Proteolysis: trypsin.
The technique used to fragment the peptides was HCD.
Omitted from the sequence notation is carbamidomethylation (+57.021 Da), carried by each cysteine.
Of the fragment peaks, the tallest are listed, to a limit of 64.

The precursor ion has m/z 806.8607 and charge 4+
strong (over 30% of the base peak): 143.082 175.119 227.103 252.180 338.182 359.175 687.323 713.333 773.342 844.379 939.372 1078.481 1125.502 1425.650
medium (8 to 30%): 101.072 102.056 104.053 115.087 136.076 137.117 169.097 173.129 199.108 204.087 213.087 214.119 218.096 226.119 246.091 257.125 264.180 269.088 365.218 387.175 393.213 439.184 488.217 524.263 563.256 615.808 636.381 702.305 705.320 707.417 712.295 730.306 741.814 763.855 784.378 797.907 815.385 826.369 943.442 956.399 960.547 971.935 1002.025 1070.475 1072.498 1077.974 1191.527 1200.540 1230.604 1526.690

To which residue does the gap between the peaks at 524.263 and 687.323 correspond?
The peaks are 163.060 apart, matching tyrosine (Y) with residue mass 163.063.

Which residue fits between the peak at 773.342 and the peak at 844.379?
The two peaks differ by 71.037; this matches alanine (A), residue mass 71.037.

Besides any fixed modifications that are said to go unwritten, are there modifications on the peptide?
Modifications to report: none.

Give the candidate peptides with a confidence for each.
STEQQQAAPEPDPSTMTPQEQQQYWYR (high, 99%)

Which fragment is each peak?
175.119 y1 +R
338.182 y2 +Y
524.263 y3 +W
687.323 y4 +Y
815.385 y5 +Q
943.442 y6 +Q
1200.540 y8 +EQ
1425.650 y10 +PQ
713.333 y10^2
1526.690 y11 +T
763.855 y11^2
971.935 y15^2
1077.974 y17^2 +PD
702.305 b6
773.342 b7 +A
844.379 b8 +A
1070.475 b10 +PE
826.369 b8-18
439.184 int(PEPD)
101.072 imm Q
102.056 imm E
104.053 imm M
136.076 imm Y
1078.481 y17^2+i

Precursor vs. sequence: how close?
-0.5 ppm, based on a calculated m/z of 806.8611.

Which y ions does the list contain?
y1, y2, y3, y4, y5, y6, y8, y10, y11, y15 and y17.

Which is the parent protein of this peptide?
YLP motif-containing protein 1 (YLPM1, P49750), residues 273 to 299.